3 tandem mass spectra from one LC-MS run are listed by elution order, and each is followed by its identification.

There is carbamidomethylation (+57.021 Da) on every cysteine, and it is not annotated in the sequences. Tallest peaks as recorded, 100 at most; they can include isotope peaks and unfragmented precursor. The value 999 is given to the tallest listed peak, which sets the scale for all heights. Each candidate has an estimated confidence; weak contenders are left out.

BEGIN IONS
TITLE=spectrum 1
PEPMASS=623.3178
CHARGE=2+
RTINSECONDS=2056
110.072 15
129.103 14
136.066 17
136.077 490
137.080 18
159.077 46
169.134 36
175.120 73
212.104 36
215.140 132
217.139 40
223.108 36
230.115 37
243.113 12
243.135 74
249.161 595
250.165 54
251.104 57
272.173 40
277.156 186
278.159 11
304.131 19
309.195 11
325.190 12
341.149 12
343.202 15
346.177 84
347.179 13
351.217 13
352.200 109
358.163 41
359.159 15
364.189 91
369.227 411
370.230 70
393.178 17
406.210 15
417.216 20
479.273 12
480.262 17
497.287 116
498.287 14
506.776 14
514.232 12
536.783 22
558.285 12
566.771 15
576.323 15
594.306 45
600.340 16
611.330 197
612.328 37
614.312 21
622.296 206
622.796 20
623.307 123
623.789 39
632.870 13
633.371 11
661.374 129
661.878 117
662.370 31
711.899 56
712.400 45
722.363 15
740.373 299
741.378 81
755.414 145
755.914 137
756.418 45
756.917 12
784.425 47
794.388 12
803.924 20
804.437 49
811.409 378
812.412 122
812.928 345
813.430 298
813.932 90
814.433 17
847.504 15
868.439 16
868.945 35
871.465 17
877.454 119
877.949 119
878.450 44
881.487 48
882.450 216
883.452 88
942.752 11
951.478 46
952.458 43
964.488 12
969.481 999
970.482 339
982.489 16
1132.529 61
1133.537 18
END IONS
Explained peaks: y1 (175.120), y2 (272.173), y3 (369.227), y4 (497.287), y5 (611.330), y6 (740.373), y7 (811.409), y7(2+) (406.210), y8 (882.450), y9 (969.481), y10(2+) (566.771), b2 (277.156), b3 (364.189), y3-18 (351.217), y3-17 (352.200), y4-18 (479.273), y4-17 (480.262), y5-17 (594.306), y6-18 (722.363), y7-17 (794.388), y9-18 (951.478), y9-17 (952.458), b3-18 (346.177), b4-18 (417.216), a2 (249.161), precursor-18(2+) (614.312), int. SA (159.077), int. SAA-18 (212.104), int. YS-28 (223.108), int. SAA (230.115), int. YS (251.104), int. SAAE (359.159), int. YSAA (393.178), immonium Y (136.077), immonium Y 13C (137.080), a2 13C (250.165), b2 13C (278.159), b3-18 13C (347.179), y3 13C (370.230), y4 13C (498.287), y5 13C (612.328), y6 13C (741.378), y7 13C (812.412), y8 13C (883.452), y9 13C (970.482)
Sequence: LYSAAENQPPR - 0.99

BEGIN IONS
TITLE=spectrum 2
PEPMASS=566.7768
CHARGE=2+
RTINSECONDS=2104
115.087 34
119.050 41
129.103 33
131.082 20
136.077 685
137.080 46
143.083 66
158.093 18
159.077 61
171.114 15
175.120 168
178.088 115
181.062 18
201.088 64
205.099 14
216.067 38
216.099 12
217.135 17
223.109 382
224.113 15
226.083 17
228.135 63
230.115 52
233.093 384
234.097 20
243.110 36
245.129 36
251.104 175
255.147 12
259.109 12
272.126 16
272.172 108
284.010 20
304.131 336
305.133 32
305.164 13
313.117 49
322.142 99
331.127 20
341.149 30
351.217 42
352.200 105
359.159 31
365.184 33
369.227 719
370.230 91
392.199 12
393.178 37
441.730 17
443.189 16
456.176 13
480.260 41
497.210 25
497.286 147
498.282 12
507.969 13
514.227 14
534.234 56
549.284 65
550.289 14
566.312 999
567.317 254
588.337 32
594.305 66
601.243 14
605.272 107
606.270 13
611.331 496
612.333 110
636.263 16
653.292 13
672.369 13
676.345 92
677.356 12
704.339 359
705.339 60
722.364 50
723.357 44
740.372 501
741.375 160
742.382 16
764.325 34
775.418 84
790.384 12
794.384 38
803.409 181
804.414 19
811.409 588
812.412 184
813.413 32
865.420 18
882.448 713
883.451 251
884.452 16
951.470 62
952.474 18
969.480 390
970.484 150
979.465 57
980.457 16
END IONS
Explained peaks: y1 (175.120), y2 (272.172), y3 (369.227), y4 (497.286), y5 (611.331), y6 (740.372), y7 (811.409), y8 (882.448), y8(2+) (441.730), y9 (969.480), b2 (251.104), b3 (322.142), b4 (393.178), b6 (636.263), b7 (764.325), y1-17 (158.093), y2-17 (255.147), y3-18 (351.217), y3-17 (352.200), y4-17 (480.260), y5-17 (594.305), y6-18 (722.364), y7-17 (794.384), y8-17 (865.420), y9-18 (951.470), b2-18 (233.093), b3-18 (304.131), a2 (223.109), a4 (365.184), int. AA-28 (115.087), int. SA-28 (131.082), int. AA (143.083), int. SA (159.077), int. AE (201.088), int. SAA (230.115), int. NQ (243.110), int. AAE (272.126), int. SAAE (359.159), int. AENQ (443.189), immonium Y (136.077), immonium Y 13C (137.080), a2 13C (224.113), b2-18 13C (234.097), b3-18 13C (305.133), y3 13C (370.230), y5 13C (612.333), y6 13C (741.375), y6 13C2 (742.382), y7 13C (812.412), y7 13C2 (813.413), y8 13C (883.451), y8 13C2 (884.452), y9-18 13C (952.474), y9 13C (970.484)
Sequence: YSAAENQPPR - 0.99

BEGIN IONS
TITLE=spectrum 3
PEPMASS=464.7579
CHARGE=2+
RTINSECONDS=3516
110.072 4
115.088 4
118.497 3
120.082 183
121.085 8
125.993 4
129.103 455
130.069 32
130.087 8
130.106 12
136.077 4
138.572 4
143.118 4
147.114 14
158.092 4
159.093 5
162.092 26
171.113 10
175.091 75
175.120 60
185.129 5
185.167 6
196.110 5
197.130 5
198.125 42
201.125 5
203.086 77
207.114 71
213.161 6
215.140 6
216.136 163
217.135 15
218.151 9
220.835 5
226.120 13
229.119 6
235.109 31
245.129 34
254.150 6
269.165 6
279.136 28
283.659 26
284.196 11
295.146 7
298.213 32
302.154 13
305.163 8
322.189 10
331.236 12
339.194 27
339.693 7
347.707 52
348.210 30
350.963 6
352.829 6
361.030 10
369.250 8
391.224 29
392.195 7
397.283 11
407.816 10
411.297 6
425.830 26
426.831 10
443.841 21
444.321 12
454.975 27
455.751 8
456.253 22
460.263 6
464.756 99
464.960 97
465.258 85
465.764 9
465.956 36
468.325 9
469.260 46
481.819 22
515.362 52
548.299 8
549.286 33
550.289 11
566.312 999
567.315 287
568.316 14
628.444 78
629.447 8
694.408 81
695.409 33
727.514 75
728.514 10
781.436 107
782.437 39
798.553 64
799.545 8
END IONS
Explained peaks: y1 (175.120), y2 (322.189), y3 (469.260), y4 (566.312), y4(2+) (283.659), y5 (694.408), y5(2+) (347.707), y6 (781.436), y6(2+) (391.224), b2 (235.109), b4 (460.263), y1-17 (158.092), y2-17 (305.163), y4-18 (548.299), y4-17 (549.286), y5-17(2+) (339.194), a2 (207.114), precursor-18(2+) (455.751), precursor(2+) (464.756), int. SK-18 (198.125), int. SK (216.136), int. PF-28 (217.135), int. PF (245.129), int. FF (295.146), immonium F (120.082), immonium F 13C (121.085), y5-17(2+) 13C (339.693), y5(2+) 13C (348.210), precursor(2+) 13C (465.258), precursor(2+) 13C2 (465.764), y4-17 13C (550.289), y4 13C (567.315), y4 13C2 (568.316), y5 13C (695.409), y6 13C (782.437)
Sequence: FSKPFFR - 0.99

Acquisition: This sample is of Homo sapiens origin. Dissociation method: HCD.